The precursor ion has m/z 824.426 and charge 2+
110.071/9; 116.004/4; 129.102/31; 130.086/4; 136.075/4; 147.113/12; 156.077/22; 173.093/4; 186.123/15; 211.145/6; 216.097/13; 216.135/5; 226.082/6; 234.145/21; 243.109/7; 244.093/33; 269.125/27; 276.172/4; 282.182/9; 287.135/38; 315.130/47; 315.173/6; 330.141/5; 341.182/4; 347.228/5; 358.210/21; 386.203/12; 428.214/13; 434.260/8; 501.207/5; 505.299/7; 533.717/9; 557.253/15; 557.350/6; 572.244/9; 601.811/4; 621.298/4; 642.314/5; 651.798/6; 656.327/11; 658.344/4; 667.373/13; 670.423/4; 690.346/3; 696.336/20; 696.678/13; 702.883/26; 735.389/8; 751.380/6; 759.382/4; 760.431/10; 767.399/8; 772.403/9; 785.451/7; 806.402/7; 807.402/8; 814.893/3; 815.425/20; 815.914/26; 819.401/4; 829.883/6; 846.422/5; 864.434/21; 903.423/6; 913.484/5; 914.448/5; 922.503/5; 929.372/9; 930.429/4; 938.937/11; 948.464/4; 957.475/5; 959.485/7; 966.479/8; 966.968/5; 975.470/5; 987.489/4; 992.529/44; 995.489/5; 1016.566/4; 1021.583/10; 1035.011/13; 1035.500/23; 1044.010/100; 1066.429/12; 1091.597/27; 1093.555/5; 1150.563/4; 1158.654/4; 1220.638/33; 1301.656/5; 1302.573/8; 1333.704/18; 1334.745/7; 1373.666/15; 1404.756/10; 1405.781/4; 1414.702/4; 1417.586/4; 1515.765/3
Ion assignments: 147.113 -> y1 +K, 234.145 -> y2 +S, 347.228 -> y3 +L, 434.260 -> y4 +S, 505.299 -> y5 +A, 735.389 -> y7 +TE, 864.434 -> y8 +E, 992.529 -> y9 +K, 1091.597 -> y10 +V, 1220.638 -> y11 +E, 1333.704 -> y12 +L, 667.373 -> y12 2+, 1404.756 -> y13 +A, 702.883 -> y13 2+, 767.399 -> y14 2+ +E, 244.093 -> b2 +NE, 315.130 -> b3 +A, 428.214 -> b4 +L, 557.253 -> b5 +E, 656.327 -> b6 +V, 1414.702 -> b13, 751.380 -> b14 2+ +S, 129.102 -> y1-H2O, 130.086 -> y1-NH3, 216.135 -> y2-H2O, 846.422 -> y8-H2O, 601.811 -> y11-H2O 2+, 226.082 -> b2-H2O, 642.314 -> b12-H2O 2+, 216.097 -> a2, 287.135 -> a3, 815.425 -> precursor-H2O 2+, 815.914 -> precursor-NH3 2+
Candidate: NEALEVKETEASLSK - 99%
Elemental formula: C69H118N18O28 | Matched intensity: 47% | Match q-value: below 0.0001 | Taxon: Cellulophaga lytica | Precursor neutral mass: 1646.837 Da

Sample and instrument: Species listed for the study: Cellulophaga lytica and Pseudosulfitobacter pseudonitzschiae. Sample details: material: cells from agar colonies; medium: RMAR agar (1.2% agar). For digestion, trypsin was used. Instrument: Orbitrap Exploris 480 (fragmentation by HCD).